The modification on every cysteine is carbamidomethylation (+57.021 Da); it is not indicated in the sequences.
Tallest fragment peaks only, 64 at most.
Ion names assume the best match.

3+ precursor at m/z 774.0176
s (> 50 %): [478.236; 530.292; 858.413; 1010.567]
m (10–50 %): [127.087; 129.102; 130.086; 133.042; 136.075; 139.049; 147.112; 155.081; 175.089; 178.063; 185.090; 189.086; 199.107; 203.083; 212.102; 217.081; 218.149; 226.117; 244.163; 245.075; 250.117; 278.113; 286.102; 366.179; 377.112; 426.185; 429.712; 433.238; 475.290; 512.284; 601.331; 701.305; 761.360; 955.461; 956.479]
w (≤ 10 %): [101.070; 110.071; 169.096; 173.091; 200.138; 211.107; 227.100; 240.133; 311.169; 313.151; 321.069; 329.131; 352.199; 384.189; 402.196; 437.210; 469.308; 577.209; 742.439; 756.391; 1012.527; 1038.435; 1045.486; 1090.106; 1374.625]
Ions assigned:
y1+ +K	147.112
y2+ +A	218.149
y5+ +GGT	433.238
y6+ +P	530.292
y7+ +A	601.331
y8+ +C	761.360
y9+ +P	858.413
y9++	429.712
y10+ +P	955.461
y10++	478.236
b2+ +AM	203.083
y1-H2O+	129.102
y1-NH3+	130.086
y2-H2O+	200.138
y6-H2O+	512.284
b5-NH3+	577.209
a2+	175.089
int. GP-CO	127.087
int. GP	155.081
int. AP	169.096
int. TA	173.091
int. GGP	212.102
int. DE-CO	217.081
int. APG	226.117
int. DE	245.075
int. NY-CO	250.117
int. NY	278.113
int. PGGT	313.151
int. PGGTA	384.189
imm C(cam)	133.042
imm Y	136.075
Peptide matches:
* AMNYNAKDEVDGGPPCAPGGTAK - 90%
Matched intensity: 67%; Bond coverage: 9 of 22; Precursor neutral mass: 2319.031 Da

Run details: The sample: run type: standard. MS/MS fragmentation: HCD. These are synthetic peptides, not a digest.